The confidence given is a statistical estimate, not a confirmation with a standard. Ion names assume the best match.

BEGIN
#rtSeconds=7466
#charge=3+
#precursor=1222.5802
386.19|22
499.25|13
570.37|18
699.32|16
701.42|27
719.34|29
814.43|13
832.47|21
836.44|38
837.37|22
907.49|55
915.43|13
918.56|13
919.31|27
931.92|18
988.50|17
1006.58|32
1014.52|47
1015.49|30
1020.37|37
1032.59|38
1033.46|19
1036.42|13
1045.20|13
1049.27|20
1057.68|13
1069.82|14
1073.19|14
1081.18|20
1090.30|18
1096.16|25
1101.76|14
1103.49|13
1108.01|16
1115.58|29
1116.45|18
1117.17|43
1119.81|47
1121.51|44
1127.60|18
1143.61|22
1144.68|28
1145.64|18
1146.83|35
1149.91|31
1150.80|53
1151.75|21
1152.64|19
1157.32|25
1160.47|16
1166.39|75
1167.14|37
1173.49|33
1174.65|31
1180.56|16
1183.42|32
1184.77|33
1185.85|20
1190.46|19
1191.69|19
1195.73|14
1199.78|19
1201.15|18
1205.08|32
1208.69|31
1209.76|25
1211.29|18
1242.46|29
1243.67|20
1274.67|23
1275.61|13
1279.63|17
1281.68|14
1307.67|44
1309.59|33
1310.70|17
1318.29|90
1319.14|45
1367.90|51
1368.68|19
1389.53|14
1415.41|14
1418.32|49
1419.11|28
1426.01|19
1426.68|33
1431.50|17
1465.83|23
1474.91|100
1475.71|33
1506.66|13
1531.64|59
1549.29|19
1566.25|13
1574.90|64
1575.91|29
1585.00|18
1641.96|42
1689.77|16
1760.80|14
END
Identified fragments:
  907.49 y(8)
  836.44 y(7)
  1032.59 b(9)
  1309.59 y(12)
  1006.58 y(9)
  1208.69 y(11)
  719.34 b(6)
  701.42 b(6)-H2O
  386.19 y(3)
  837.37 y(7)+i
  832.47 b(7)
  1191.69 y(11)-NH3
  1033.46 b(9)+i
  570.37 y(5)
  988.50 y(9)-H2O
  1310.70 y(12)+i
  699.32 y(6)
  1689.77 b(30)²⁺
  499.25 y(4)
  814.43 b(7)-H2O
  915.43 b(8)-H2O
  1506.66 b(13)
Putative peptide: YFAHSILTVSEEEWNTGQTYTCVVAHEALPNR
Chance of being right: 0.99
Lower-ranked matches: none found
Monoisotopic mass: 3664.7256 Da
Backbone bonds with an ion: 14 of 31
Order not fixed by the main ion series: Y1-I6, T8-V9, S10-E13, W14-Y20, C22-V23, N31-R32

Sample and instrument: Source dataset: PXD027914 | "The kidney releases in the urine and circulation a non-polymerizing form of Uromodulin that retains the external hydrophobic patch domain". The sample was prepared from Homo sapiens. Recorded for this sample: method: Orbitrap Fusion Lumos, trypsin digest, CID. The digest was prepared with trypsin. Fragmented by CID. Expect fragment mass errors of up to 0.5 m/z.